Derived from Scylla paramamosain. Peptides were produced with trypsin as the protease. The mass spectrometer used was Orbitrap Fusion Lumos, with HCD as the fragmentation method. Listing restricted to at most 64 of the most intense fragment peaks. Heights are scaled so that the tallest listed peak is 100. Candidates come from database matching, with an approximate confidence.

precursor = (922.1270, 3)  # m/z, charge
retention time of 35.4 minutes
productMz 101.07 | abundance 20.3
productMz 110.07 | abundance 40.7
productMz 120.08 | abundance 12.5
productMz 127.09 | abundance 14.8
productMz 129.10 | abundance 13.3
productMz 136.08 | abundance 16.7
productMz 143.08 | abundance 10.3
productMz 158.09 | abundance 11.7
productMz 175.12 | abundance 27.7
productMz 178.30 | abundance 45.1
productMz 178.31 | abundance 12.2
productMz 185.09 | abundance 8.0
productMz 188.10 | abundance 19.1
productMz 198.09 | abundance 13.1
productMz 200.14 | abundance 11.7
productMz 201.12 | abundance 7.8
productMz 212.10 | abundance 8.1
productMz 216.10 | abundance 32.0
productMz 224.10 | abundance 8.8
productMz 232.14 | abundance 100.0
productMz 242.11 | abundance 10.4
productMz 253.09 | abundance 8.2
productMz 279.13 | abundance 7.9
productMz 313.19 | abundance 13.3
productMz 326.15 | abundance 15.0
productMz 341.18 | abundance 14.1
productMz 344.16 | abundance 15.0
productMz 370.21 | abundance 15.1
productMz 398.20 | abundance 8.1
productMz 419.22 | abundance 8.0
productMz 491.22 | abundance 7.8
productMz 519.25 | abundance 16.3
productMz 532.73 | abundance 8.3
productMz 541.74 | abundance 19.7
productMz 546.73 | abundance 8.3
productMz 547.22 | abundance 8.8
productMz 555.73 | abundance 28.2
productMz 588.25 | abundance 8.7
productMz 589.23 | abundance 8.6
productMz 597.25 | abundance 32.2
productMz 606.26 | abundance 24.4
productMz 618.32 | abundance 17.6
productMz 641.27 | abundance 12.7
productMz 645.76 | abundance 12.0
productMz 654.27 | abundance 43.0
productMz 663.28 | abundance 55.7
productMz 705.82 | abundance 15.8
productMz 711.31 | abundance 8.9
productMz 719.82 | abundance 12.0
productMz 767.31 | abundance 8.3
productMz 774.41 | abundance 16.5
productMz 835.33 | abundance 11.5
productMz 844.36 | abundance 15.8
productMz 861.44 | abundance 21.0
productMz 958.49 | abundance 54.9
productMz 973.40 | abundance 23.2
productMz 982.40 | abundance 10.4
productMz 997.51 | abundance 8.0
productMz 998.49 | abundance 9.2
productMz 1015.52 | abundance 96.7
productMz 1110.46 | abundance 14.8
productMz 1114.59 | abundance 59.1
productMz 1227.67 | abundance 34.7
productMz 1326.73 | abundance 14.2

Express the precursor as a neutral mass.
2763.359 Da, i.e. (m/z − 1.00728) × 3.

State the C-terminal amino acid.
Arginine, written R.

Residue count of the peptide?
26 residues in total.

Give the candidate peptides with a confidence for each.
NTQFTHDEHTNIVLVGPSGVVTADGR
Confidence: 99%

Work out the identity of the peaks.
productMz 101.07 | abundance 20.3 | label imm. Q
productMz 110.07 | abundance 40.7 | label imm. H
productMz 120.08 | abundance 12.5 | label imm. F
productMz 127.09 | abundance 14.8 | label ?
productMz 129.10 | abundance 13.3 | label ?
productMz 136.08 | abundance 16.7 | label ?
productMz 143.08 | abundance 10.3 | label ?
productMz 158.09 | abundance 11.7 | label y1-NH3
productMz 175.12 | abundance 27.7 | label y1
productMz 178.30 | abundance 45.1 | label ?
productMz 178.31 | abundance 12.2 | label ?
productMz 185.09 | abundance 8.0 | label int. PS
productMz 188.10 | abundance 19.1 | label a2
productMz 198.09 | abundance 13.1 | label b2-H2O
productMz 200.14 | abundance 11.7 | label ?
productMz 201.12 | abundance 7.8 | label int. VT
productMz 212.10 | abundance 8.1 | label ?
productMz 216.10 | abundance 32.0 | label b2
productMz 224.10 | abundance 8.8 | label int. GPS-H2O
productMz 232.14 | abundance 100.0 | label y2
productMz 242.11 | abundance 10.4 | label int. GPS
productMz 253.09 | abundance 8.2 | label int. HD
productMz 279.13 | abundance 7.9 | label ?
productMz 313.19 | abundance 13.3 | label ?
productMz 326.15 | abundance 15.0 | label b3-H2O
productMz 341.18 | abundance 14.1 | label int. VGPS
productMz 344.16 | abundance 15.0 | label b3
productMz 370.21 | abundance 15.1 | label ?
productMz 398.20 | abundance 8.1 | label ?
productMz 419.22 | abundance 8.0 | label ?
productMz 491.22 | abundance 7.8 | label b4
productMz 519.25 | abundance 16.3 | label y5
productMz 532.73 | abundance 8.3 | label ?
productMz 541.74 | abundance 19.7 | label ?
productMz 546.73 | abundance 8.3 | label b9-H2O^2
productMz 547.22 | abundance 8.8 | label b9-NH3^2
productMz 555.73 | abundance 28.2 | label b9^2
productMz 588.25 | abundance 8.7 | label ?
productMz 589.23 | abundance 8.6 | label ?
productMz 597.25 | abundance 32.2 | label b10-H2O^2
productMz 606.26 | abundance 24.4 | label b10^2
productMz 618.32 | abundance 17.6 | label y6
productMz 641.27 | abundance 12.7 | label ?
productMz 645.76 | abundance 12.0 | label ?
productMz 654.27 | abundance 43.0 | label b11-H2O^2
productMz 663.28 | abundance 55.7 | label b11^2
productMz 705.82 | abundance 15.8 | label ?
productMz 711.31 | abundance 8.9 | label b6-H2O
productMz 719.82 | abundance 12.0 | label b12^2
productMz 767.31 | abundance 8.3 | label ?
productMz 774.41 | abundance 16.5 | label y8
productMz 835.33 | abundance 11.5 | label ?
productMz 844.36 | abundance 15.8 | label b7
productMz 861.44 | abundance 21.0 | label y9
productMz 958.49 | abundance 54.9 | label y10
productMz 973.40 | abundance 23.2 | label b8
productMz 982.40 | abundance 10.4 | label ?
productMz 997.51 | abundance 8.0 | label y11-H2O
productMz 998.49 | abundance 9.2 | label y11-NH3
productMz 1015.52 | abundance 96.7 | label y11
productMz 1110.46 | abundance 14.8 | label b9
productMz 1114.59 | abundance 59.1 | label y12
productMz 1227.67 | abundance 34.7 | label y13
productMz 1326.73 | abundance 14.2 | label y14

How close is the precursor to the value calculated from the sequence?
Theory gives m/z 922.1265; the error is then +0.6 ppm.

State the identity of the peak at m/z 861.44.
For m/z 861.44, the assignment is y9: the last 9 residues (SGVVTADGR), charge 1+.

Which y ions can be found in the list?
y1, y2, y5, y6, y8, y9, y10, y11, y12, y13 and y14.

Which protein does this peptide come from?
Cuticle protein (O3P69_006751, A0AAW0U2L1), residues 96 to 121.